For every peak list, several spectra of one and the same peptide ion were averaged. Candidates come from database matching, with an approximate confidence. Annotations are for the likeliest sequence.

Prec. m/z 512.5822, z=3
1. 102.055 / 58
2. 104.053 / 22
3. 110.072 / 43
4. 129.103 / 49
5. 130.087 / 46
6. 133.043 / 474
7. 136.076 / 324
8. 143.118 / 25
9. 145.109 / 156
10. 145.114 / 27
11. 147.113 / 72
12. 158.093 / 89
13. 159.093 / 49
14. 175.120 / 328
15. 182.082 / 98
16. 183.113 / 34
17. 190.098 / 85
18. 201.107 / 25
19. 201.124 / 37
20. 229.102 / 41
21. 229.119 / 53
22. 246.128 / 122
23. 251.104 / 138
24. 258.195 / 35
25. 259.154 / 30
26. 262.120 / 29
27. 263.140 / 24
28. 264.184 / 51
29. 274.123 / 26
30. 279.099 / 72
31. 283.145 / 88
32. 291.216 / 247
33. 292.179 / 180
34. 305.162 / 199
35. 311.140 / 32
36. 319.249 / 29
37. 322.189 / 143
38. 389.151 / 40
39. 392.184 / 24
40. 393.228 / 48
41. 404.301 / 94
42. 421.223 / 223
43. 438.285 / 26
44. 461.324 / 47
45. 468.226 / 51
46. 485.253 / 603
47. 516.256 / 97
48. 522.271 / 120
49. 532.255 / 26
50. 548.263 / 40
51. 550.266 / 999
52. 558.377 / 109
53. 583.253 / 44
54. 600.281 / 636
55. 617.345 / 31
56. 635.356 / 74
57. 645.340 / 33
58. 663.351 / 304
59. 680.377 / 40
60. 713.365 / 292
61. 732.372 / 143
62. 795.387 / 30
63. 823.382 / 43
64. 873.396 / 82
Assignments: 175.120 = y1 +R, 322.189 = y2 +F, 485.253 = y3 +Y, 600.281 = y4 +D, 713.365 = y5 +I, 873.396 = y6 +C[Carbamidomethyl], 292.179 = b1 +[iTRAQ4plex]-F, 421.223 = b2 +E, 550.266 = b3 +E, 663.351 = b4 +L, 823.382 = b5 +C[Carbamidomethyl], 158.093 = y1-NH3, 305.162 = y2-NH3, 468.226 = y3-NH3, 583.253 = y4-NH3, 532.255 = b3-H2O, 645.340 = b4-H2O, 264.184 = a1, 393.228 = a2, 522.271 = a3, 635.356 = a4, 795.387 = a5, 201.124 = int ID-CO, 229.119 = int ID, 246.128 = int LC[Carbamidomethyl]-CO, 251.104 = int DY-CO, 274.123 = int LC[Carbamidomethyl], 279.099 = int DY, 283.145 = int YF-CO, 311.140 = int YF, 389.151 = int C[Carbamidomethyl]ID, 392.184 = int IDY, 516.256 = int ELC[Carbamidomethyl]I, 102.055 = E immonium, 133.043 = C(cam) immonium, 136.076 = Y immonium, 145.109 = intact tag
Likeliest peptide: [iTRAQ4plex]-FEELC[Carbamidomethyl]IDYFR
Confidence: high, 99%
Could also be: n/a
Explained intensity: 80% | Bonds covered: 9 of 9

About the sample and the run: organism=Plasmodium falciparum. Precursors were fragmented using HCD.